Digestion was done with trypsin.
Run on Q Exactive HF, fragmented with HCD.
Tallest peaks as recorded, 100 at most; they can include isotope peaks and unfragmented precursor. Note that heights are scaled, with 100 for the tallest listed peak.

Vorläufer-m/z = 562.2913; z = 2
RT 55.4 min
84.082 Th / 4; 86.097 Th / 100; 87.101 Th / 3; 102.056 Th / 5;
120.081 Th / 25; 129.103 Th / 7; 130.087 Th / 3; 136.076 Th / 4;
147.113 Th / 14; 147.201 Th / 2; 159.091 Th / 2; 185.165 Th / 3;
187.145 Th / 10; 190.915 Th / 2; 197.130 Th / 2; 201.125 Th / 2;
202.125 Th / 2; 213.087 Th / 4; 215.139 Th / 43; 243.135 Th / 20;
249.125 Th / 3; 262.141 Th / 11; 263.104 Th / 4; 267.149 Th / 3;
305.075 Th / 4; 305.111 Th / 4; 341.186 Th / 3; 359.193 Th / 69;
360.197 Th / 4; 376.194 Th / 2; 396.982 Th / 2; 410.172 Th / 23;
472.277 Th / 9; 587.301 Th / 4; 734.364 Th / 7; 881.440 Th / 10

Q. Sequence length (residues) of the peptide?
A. 9 residues long.

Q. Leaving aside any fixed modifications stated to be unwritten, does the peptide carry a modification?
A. No modification to report.

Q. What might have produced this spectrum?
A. IEFFDIPDK - 99%

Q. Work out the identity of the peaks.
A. 86.097 is Imm-L/I, 359.193 is y3, 215.139 is a2, 120.081 is Imm-F, 410.172 is internal FFD, 243.135 is b2, 147.113 is y1, 262.141 is y2, 881.440 is y7, 472.277 is y4, 734.364 is y6, 129.103 is y1-H2O, 102.056 is Imm-E, 84.082 is Imm-K-NH3, 587.301 is y5, 213.087 is internal PD, 360.197 is y3+i, 263.104 is internal FD, 87.101 is Imm-L/I+i, 341.186 is y3-H2O, 130.087 is y1-NH3

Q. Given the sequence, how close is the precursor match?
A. The mass error is +7.4 ppm, as the calculated m/z is 562.2871.

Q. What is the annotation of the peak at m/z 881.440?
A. The peak at m/z 881.440 is the ion y7, which here means the last 7 residues (FFDIPDK), charge 1+.

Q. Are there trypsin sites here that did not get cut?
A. No missed sites.

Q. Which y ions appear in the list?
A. y1, y2, y3, y4, y5, y6 and y7.